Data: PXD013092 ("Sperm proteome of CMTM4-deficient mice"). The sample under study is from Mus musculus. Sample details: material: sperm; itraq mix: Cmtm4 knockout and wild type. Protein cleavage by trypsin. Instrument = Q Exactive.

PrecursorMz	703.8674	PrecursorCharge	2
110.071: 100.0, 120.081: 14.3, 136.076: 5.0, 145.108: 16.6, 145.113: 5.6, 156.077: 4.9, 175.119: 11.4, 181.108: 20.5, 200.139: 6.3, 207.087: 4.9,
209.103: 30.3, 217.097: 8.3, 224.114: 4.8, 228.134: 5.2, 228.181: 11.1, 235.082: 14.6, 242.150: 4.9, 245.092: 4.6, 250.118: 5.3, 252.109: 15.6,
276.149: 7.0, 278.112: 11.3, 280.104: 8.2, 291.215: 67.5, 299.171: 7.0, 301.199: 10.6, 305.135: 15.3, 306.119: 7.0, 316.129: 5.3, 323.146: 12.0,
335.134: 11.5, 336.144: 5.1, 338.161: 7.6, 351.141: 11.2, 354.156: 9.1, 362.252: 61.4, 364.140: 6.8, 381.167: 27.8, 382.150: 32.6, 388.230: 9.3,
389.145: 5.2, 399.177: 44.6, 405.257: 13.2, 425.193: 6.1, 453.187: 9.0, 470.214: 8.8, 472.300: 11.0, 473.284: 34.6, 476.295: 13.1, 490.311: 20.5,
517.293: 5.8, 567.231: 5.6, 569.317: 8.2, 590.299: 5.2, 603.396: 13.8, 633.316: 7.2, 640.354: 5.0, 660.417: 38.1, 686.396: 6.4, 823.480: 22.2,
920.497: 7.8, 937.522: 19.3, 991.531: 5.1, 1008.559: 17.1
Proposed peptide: FNHANYGLQAK[iTRAQ4plex] (prob. 99%)
Molecular formula: C61[13C]3H95N18[15N]O17 | Intensity explained: 74% | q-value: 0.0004 | Source protein: Flavin-containing monooxygenase (Gm4846, B2RWH8) | Protein's organism: Mus musculus
Peaks accounted for: 291.215 [y1], 362.252 [y2], 490.311 [y3], 603.396 [y4], 660.417 [y5], 823.480 [y6], 937.522 [y7], 1008.559 [y8], 399.177 [b3], 470.214 [b4], 472.300 [y3-H2O], 473.284 [y3-NH3], 920.497 [y7-NH3], 991.531 [y8-NH3], 245.092 [b2-NH3], 381.167 [b3-H2O], 382.150 [b3-NH3], 453.187 [b4-NH3], 567.231 [b5-NH3], 181.108 [HA-CO internal], 209.103 [HA internal], 224.114 [NH-CO internal], 242.150 [LQ internal], 250.118 [NY-CO internal], 252.109 [NH internal], 278.112 [NY internal], 299.171 [GLQ internal], 323.146 [NHA internal], 335.134 [NYG internal], 110.071 [Imm-H], 120.081 [Imm-F], 136.076 [Imm-Y], 145.108 [cleaved tag]